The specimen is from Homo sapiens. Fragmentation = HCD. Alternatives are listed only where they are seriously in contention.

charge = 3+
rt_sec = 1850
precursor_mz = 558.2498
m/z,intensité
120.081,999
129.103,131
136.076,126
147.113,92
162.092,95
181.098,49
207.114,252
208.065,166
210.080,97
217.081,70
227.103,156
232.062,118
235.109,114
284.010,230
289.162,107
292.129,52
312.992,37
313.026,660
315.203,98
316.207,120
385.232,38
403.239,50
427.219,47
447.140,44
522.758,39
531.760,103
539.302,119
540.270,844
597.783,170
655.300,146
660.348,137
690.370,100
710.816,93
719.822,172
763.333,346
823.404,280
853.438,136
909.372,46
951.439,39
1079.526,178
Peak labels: {"690.370": "y5+", "853.438": "y6+ +Y", "427.219": "y6++", "1079.526": "y8+ +PE", "540.270": "y8++", "597.783": "y9++ +D", "655.300": "y10++ +D", "719.822": "y11++ +E", "763.333": "y12++ +S", "235.109": "b2+ +FS", "531.760": "y8-NH3++", "710.816": "y11-H2O++", "207.114": "a2+", "217.081": "int. SE", "227.103": "int. PE", "447.140": "int. SEDD", "120.081": "imm(F)", "136.076": "imm(Y)"}
Top hit: FSEDDPEYMRLRN[+0.9840] [very high]
Mods: deamidation on N13 | Calculated monoisotopic mass: 1671.7199 Da | Share of listed intensity explained: 59% | Cleavages seen: 7 of 12 | Taxon: Homo sapiens | Measured neutral mass: 1671.728 Da